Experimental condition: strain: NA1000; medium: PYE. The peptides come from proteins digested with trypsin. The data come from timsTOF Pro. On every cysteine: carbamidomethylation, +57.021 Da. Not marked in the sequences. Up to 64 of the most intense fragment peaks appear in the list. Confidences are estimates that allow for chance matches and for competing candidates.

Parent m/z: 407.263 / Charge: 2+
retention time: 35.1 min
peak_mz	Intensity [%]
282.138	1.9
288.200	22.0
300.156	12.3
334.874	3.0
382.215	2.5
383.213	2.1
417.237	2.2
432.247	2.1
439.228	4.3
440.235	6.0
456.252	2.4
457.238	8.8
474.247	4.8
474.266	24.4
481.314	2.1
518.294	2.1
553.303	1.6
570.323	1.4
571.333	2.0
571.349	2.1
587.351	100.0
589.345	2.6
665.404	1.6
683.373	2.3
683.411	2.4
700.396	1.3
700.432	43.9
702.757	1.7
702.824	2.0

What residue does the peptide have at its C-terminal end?
That is arginine (R).

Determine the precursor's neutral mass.
Using (m/z − 1.00728) × 2, the mass is 812.511 Da.

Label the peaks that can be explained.
288.200  y(2) +LR
474.266  y(4) +GE
587.351  y(5) +L
700.432  y(6) +L
456.252  y(4)-H2O
457.238  y(4)-NH3
570.323  y(5)-NH3
683.411  y(6)-NH3
300.156  LGE internal

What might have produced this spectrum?
ILLGELR
Estimated confidence: 0.98

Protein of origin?
Type IV secretory pathway, VirB11 ATPase (CCNA_02505, A0A0H3C9Y5), residues 236 to 242.